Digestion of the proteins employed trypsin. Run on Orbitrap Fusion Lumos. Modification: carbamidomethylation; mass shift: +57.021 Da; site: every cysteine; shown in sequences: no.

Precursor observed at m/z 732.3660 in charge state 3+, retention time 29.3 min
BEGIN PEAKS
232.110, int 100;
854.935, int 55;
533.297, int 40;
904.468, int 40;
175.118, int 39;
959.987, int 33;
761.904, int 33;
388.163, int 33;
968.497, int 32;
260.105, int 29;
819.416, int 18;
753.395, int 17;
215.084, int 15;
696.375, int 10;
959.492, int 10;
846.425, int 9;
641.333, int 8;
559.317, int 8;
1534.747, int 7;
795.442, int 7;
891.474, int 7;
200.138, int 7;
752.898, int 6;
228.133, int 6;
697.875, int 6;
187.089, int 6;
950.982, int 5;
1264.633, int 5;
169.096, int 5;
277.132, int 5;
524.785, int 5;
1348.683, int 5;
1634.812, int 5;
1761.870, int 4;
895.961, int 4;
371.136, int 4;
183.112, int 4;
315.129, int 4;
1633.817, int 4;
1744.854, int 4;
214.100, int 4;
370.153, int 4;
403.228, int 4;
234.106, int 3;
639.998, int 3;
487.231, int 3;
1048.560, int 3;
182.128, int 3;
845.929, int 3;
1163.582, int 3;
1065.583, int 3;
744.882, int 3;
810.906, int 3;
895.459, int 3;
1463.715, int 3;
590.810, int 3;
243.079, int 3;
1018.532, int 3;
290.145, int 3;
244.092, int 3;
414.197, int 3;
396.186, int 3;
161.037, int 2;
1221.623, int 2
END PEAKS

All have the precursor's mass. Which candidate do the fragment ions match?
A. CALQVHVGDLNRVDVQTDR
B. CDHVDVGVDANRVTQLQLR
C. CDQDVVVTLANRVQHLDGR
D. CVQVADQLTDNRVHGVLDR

Best fit: D
Series b and y, matched ions: 2 for A, 1 for B, 1 for C and 19 for D.

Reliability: secure
Assigned peaks: 175.118 (y1) | 290.145 (y2) | 403.228 (y3) | 559.317 (y5) | 696.375 (y6) | 795.442 (y7) | 1065.583 (y9) | 533.297 (y9++) | 590.810 (y10++) | 641.333 (y11++) | 697.875 (y12++) | 761.904 (y13++) | 819.416 (y14++) | 854.935 (y15++) | 904.468 (y16++) | 968.497 (y17++) | 260.105 (b2) | 388.163 (b3) | 487.231 (b4) | 1048.560 (y9-NH3) | 524.785 (y9-NH3++) | 1163.582 (y10-NH3) | 1264.633 (y11-NH3) | 752.898 (y13-H2O++) | 753.395 (y13-NH3++) | 810.906 (y14-NH3++) | 845.929 (y15-H2O++) | 846.425 (y15-NH3++) | 895.459 (y16-H2O++) | 895.961 (y16-NH3++) | 959.492 (y17-H2O++) | 959.987 (y17-NH3++) | 370.153 (b3-H2O) | 371.136 (b3-NH3) | 232.110 (a2) | 200.138 (int(VQ-CO)) | 228.133 (int(VQ)) | 244.092 (int(DQ)) | 315.129 (int(ADQ)) | 414.197 (int(QVAD))